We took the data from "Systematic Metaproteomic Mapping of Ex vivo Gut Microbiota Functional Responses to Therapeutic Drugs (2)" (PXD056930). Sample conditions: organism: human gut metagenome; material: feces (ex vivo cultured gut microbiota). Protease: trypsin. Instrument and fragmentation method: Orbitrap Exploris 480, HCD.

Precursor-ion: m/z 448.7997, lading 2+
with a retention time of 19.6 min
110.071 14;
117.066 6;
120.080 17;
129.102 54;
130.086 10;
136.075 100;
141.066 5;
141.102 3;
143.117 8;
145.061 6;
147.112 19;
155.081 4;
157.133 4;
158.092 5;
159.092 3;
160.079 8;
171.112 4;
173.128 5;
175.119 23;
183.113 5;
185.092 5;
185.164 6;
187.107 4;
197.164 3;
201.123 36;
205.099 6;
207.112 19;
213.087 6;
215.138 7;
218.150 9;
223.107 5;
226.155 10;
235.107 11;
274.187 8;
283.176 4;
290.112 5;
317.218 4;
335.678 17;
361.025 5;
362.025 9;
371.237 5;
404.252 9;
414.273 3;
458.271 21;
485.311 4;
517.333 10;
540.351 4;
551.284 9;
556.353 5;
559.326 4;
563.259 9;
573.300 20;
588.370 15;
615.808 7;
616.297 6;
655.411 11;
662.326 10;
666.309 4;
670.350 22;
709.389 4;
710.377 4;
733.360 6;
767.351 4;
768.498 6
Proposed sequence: KLVAAGPKL
Confidence: fairly high
Modified residues: none | Chemical formula: C42H77N11O10 | Calculated monoisotopic mass: 895.5855 Da | Precursor mass error: -0.7 ppm | Matched intensity: 5% | Cleavages seen: 6 of 8 | Measured neutral mass: 895.585 Da | Order not fixed by the main ion series: P7-L9
Marked peaks: 414.273 is y4 | 485.311 is y5 | 556.353 is y6 | 655.411 is y7 | 768.498 is y8 | 540.351 is b6
Probable second peptide in the scan: GSYAISVAK (2+), giving 145.061 is b2 | 147.112 is y1 | 218.150 is y2 | 317.218 is y3 | 404.252 is y4 | 517.333 is y5 | 588.370 is y6